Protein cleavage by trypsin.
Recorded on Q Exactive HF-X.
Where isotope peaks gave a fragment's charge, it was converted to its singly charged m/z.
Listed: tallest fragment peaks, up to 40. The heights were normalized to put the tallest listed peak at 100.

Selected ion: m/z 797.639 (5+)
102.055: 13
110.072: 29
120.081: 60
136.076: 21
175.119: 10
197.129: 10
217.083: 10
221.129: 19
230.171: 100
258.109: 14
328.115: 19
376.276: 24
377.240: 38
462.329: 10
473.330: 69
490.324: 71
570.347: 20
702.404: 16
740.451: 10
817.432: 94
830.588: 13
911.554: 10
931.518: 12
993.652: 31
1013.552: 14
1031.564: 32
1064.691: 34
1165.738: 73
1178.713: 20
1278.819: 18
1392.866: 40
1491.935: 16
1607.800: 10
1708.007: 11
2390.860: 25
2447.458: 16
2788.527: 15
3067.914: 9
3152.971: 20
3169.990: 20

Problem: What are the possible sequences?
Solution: [TMT6plex]-FIPDDITFDDEPK[TMT6plex]DVASEVNLTAYK[TMT6plex]PK[TMT6plex]
Confidence in the match: very high

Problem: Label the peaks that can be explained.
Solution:
  102.055 immonium E
  120.081 immonium F
  136.076 immonium Y
  217.083 internal SE
  230.171 tag ion
  328.115 internal PDD
  376.276 y1
  377.240 b1
  462.329 a2
  473.330 y2
  490.324 b2
  570.347 internal PK[TMT6plex]D
  702.404 b4
  740.451 internal PK[TMT6plex]DVA
  817.432 b5
  830.588 y3
  993.652 y4
  1013.552 b7-H2O
  1031.564 b7
  1064.691 y5
  1165.738 y6
  1278.819 y7
  1392.866 y8
  1491.935 y9
  1708.007 y11
  2447.458 y16
  2788.527 y19-H2O

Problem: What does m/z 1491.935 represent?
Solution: It is y9 at m/z 1491.935: the last 9 residues (VNLTAYKPK), charge 1+.

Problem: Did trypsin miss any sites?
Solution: 1 found, after K13.

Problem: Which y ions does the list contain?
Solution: y1, y2, y3, y4, y5, y6, y7, y8, y9, y11 and y16.